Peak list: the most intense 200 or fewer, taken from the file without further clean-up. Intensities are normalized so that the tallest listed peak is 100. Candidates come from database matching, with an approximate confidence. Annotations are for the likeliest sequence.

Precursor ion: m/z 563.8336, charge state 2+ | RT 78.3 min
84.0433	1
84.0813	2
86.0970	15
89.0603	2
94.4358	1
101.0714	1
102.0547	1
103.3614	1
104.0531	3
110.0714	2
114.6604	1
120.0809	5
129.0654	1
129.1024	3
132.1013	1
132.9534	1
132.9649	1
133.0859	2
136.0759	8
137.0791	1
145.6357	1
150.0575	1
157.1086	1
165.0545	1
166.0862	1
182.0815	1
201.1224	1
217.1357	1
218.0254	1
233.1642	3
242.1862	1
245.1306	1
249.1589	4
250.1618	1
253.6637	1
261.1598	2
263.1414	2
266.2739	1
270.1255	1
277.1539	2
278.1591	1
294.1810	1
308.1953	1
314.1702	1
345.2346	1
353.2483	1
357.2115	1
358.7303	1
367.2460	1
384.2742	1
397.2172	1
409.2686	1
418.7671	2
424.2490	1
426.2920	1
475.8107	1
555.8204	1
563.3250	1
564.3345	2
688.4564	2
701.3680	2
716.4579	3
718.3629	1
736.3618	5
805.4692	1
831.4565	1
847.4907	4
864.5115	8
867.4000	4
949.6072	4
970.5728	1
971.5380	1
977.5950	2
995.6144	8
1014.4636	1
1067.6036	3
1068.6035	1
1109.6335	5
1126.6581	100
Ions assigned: 150.0575: y1, 263.1414: y2, 701.3680: y6, 970.5728: y8, 426.2920: b3, 367.2460: b6^2+, 864.5115: b7, 977.5950: b8, 245.1306: y2-18, 409.2686: b3-17, 253.6637: b4-17^2+, 716.4579: b6-17, 358.7303: b6-17^2+, 847.4907: b7-17, 424.2490: b7-17^2+, 949.6072: a8, 1126.6581: prec, 86.0970: immonium L/I, 104.0531: immonium M
Suggested sequence: RLRPPIMIM, good
Modifications: none
Precursor error: +1.0 ppm
Matched intensity: 63%
Backbone bonds with an ion: 5 of 8
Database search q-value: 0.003
Measured neutral mass: 1125.653 Da
Stretches of unproven order: L2-R3, P4-I6

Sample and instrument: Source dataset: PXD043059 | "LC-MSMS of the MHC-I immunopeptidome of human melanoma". Source species: Homo sapiens. Conditions of this sample: extract: MHC class I immunoprecipitated peptides. Protease digestion: not performed. Run on orbitrap.